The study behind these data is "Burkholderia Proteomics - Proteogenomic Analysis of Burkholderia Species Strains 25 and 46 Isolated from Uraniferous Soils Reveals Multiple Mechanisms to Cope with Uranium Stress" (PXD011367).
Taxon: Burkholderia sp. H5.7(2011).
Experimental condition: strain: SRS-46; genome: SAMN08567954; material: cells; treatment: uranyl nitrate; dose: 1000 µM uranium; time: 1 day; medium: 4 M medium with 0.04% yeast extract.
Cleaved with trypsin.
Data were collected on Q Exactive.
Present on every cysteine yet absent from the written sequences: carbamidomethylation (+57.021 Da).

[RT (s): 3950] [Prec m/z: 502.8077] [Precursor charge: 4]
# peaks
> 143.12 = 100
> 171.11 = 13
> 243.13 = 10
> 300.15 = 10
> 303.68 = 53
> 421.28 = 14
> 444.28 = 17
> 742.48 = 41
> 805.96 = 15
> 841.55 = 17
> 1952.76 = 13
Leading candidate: GIVKVGEEIEIVGIKPTVK (strong, 90%)
Chemical formula: C92H162N22O27 | Share of listed intensity explained: 75% | Bonds covered: 5 of 18 | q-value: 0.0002 | Measured neutral mass: 2007.202 Da
Assigned peaks:
444.28  y4
742.48  y7
841.55  y8
421.28  y8^2
805.96  y15^2
171.11  b2
143.12  a2
243.13  internal EI